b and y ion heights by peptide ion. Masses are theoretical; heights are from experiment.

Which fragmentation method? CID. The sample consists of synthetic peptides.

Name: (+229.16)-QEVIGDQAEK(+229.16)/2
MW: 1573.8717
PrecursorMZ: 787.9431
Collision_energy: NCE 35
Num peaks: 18
358.229 13 b1
376.276 25 y1
487.271 47 b2
505.318 11 y2
576.355 11 y3
586.340 46 b3
699.424 40 b4
704.414 80 y4
756.445 14 b5
819.441 12 y5
871.472 100 b6
876.462 60 y6
989.547 47 y7
999.531 12 b7
1070.568 11 b8
1088.615 30 y8
1199.611 28 b9
1217.657 28 y9

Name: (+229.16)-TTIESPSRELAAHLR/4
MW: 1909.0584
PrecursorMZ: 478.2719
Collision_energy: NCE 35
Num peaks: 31
175.119 3 y1
213.135 7 y3^2+
248.653 10 y4^2+
284.172 5 y5^2+
288.203 8 y2
331.218 1 b1
340.714 9 y6^2+
383.888 29 y10^3+
405.235 2 y7^2+
412.898 98 y11^3+
425.262 17 y3
432.266 36 b2
455.913 23 y12^3+
493.607 2 y13^3+
496.299 15 y4
526.802 7 y9^2+
527.290 9 y14^3+
541.628 5 b13^3+
545.350 39 b3
551.309 2 b8^2+
567.336 10 y5
575.328 100 y10^2+
579.323 4 b14^3+
615.830 14 b9^2+
618.844 91 y11^2+
672.372 13 b10^2+
674.392 63 b4
683.365 60 y12^2+
707.891 18 b11^2+
743.409 12 b12^2+
761.424 5 b5

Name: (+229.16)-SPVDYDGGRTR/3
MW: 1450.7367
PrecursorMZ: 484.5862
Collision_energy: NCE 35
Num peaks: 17
175.119 4 y1
273.659 75 y5^2+
276.167 2 y2
317.202 5 b1
331.172 3 y6^2+
412.704 100 y7^2+
432.268 1 y3
470.218 8 y8^2+
513.323 4 b3
546.311 3 y5
568.278 5 y10^2+
588.796 3 b9^2+
628.350 54 b4
639.320 7 b10^2+
661.338 3 y6
791.414 1 b5
906.441 19 b6

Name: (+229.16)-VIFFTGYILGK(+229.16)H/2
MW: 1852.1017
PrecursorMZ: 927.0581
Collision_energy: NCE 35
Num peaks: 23
329.239 11 b1
442.323 16 b2
513.335 4 y2
570.356 14 y3
589.391 17 b3
683.440 15 y4
736.460 16 b4
762.942 3 y11^2+
796.524 12 y5
837.507 15 b5
849.523 100 b11^2+
894.529 11 b6
959.588 7 y6
1016.609 17 y7
1057.592 15 b7
1117.657 17 y8
1170.676 15 b8
1264.725 15 y9
1283.760 14 b9
1340.782 4 b10
1411.794 17 y10
1524.878 14 y11
1698.039 6 b11

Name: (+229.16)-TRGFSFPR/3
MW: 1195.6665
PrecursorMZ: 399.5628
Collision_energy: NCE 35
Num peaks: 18
175.119 12 y1
210.124 2 y3^2+
244.163 24 b2^2+
253.640 3 y4^2+
272.172 32 y2
272.674 5 b3^2+
331.218 4 b1
346.208 4 b4^2+
389.724 39 b5^2+
419.240 21 y3
433.735 6 y7^2+
463.258 100 b6^2+
506.272 44 y4
511.785 23 b7^2+
653.341 5 y5
710.362 13 y6
778.441 1 b5
925.509 1 b6

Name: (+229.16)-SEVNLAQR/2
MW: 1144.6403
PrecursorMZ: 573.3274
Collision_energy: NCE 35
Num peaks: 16
175.119 23 y1
244.153 2 y4^2+
301.174 3 y5^2+
303.178 5 y2
317.202 17 b1
374.215 9 y3
446.245 77 b2
487.299 14 y4
545.313 31 b3
601.342 19 y5
659.356 89 b4
700.410 73 y6
772.440 77 b5
829.453 30 y7
843.477 100 b6
971.536 67 b7

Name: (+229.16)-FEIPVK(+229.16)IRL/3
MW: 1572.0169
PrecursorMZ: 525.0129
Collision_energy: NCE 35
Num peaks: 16
288.203 4 y2
377.239 9 b1
379.776 2 y4^2+
401.287 4 y3
429.310 1 y5^2+
477.837 79 y6^2+
506.281 76 b2
534.379 60 y7^2+
586.876 100 b6^2+
598.900 23 y8^2+
619.365 43 b3
643.418 61 b7^2+
758.545 3 y4
815.486 2 b5
857.613 2 y5
954.666 14 y6

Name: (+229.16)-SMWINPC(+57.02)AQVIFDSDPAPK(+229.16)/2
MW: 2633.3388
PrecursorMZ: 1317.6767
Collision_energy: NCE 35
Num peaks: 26
376.276 2 y1
448.243 6 b2
473.328 58 y2
544.366 2 y3
634.322 20 b3
641.418 100 y4
747.406 22 b4
756.445 3 y5
843.477 18 y6
861.449 44 b5
958.502 9 y7
1105.573 16 y8
1118.532 5 b7
1189.570 8 b8
1218.657 14 y9
1317.628 2 b9
1416.697 20 b10
1445.784 3 y11
1516.821 4 y12
1529.781 21 b11
1676.849 10 y13
1773.904 29 y14
1791.876 27 b13
1878.908 3 b14
1887.947 12 y15
1993.935 68 b15

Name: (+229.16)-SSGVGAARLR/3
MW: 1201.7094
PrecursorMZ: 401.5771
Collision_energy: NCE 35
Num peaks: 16
175.119 35 y1
258.174 5 y4^2+
288.203 20 y2
293.693 10 y5^2+
322.204 25 y6^2+
371.738 10 y7^2+
443.764 15 y9^2+
444.304 20 y3
458.264 100 b8^2+
461.256 95 b3
514.806 55 b9^2+
515.341 35 y4
560.324 40 b4
617.346 40 b5
643.400 10 y6
688.383 10 b6

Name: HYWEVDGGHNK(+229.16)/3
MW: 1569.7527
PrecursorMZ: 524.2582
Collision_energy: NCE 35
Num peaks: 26
244.108 1 b3^2+
301.130 28 b2
314.192 17 y3^2+
342.703 5 y4^2+
358.164 2 b5^2+
371.214 55 y5^2+
376.276 16 y1
428.727 6 y6^2+
444.188 2 b7^2+
472.698 5 b8^2+
478.262 17 y7^2+
487.209 16 b3
490.319 25 y2
541.228 7 b9^2+
542.783 14 y8^2+
598.249 9 b10^2+
616.251 7 b4
627.378 13 y3
635.823 100 y9^2+
684.399 8 y4
715.320 3 b5
717.354 54 y10^2+
741.421 4 y5
830.347 17 b6
856.447 3 y6
944.390 4 b8

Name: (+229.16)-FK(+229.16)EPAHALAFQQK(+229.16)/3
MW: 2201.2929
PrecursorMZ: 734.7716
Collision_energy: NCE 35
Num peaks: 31
367.752 3 b2^2+
376.276 13 y1
377.239 4 b1
432.273 10 b3^2+
480.800 4 b4^2+
482.295 2 y6^2+
504.334 15 y2
516.318 9 b5^2+
517.813 2 y7^2+
584.848 59 b6^2+
586.343 29 y8^2+
620.366 62 b7^2+
621.861 13 y9^2+
632.393 22 y3
670.388 16 y10^2+
676.908 45 b8^2+
712.427 100 b9^2+
779.461 33 y4
785.961 27 b10^2+
849.990 15 b11^2+
850.498 44 y5
863.539 10 b3
914.020 12 b12^2+
960.592 1 b4
963.582 19 y6
1031.629 7 b5
1034.620 15 y7
1168.688 3 b6
1171.678 4 y8
1239.725 2 b7
1339.768 2 y10